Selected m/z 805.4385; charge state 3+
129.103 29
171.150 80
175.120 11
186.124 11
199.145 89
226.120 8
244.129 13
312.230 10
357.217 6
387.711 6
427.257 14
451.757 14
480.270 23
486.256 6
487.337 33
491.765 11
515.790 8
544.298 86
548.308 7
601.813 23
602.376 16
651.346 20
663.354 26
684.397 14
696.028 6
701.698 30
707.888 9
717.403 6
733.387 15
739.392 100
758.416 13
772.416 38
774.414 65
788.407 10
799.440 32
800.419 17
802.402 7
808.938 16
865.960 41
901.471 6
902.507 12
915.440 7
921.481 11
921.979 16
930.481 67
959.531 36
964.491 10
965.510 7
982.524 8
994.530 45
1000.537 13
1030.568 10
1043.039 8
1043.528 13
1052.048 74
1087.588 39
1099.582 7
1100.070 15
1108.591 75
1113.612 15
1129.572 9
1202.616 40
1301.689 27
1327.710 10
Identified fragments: 175.12 y1, 487.34 y4, 774.41 y7, 387.71 y7^2, 902.51 y8, 451.76 y8^2, 959.53 y9, 480.27 y9^2, 1030.57 y10, 515.79 y10^2, 1087.59 y11, 544.30 y11^2, 1202.62 y12, 601.81 y12^2, 1301.69 y13, 651.35 y13^2, 707.89 y14^2, 758.42 y15^2, 808.94 y16^2, 865.96 y17^2, 930.48 y18^2, 994.53 y19^2, 1052.05 y20^2, 701.70 y20^3, 1108.59 y21^2, 739.39 y21^3, 772.42 y22^3, 199.15 b2, 312.23 b3, 427.26 b4, 684.40 b6, 1000.54 b9, 1113.61 b10, 1327.71 b12, 964.49 b19^2, 800.42 y16-17^2, 921.48 y18-18^2, 1043.04 y20-18^2, 1043.53 y20-17^2, 1099.58 y21-18^2, 1100.07 y21-17^2, 982.52 b9-18, 491.77 b9-18^2, 548.31 b10-18^2, 171.15 a2, 799.44 parent-18^3, 186.12 int GK, 244.13 int DK, 357.22 int IDK, 486.26 int IDKE, 921.98 y18-18^2 13C
Candidate sequences: {"VVIDKENTTIVDGAGKGDDIKAR": 0.99}
Modifications: none; Molecular formula: C102H176N30O37; Precursor error: +5.1 ppm; Explained intensity: 90%; Bond coverage: 18 of 22; From protein: Chaperonin GroEL (groEL, Q72AL6); Species: Nitratidesulfovibrio vulgaris; Order not shown by the fragments: G17-D19, I20-A22

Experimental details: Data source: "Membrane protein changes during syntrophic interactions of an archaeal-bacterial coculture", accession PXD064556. The study covers Nitratidesulfovibrio vulgaris str. Hildenborough and Methanococcus maripaludis S2. Conditions of this sample: material: whole cells; medium: CCMA medium, anaerobic, 37 °C; time: stationary phase. Protease: trypsin. The instrument in this experiment was Orbitrap Exploris 480; ions were fragmented by HCD.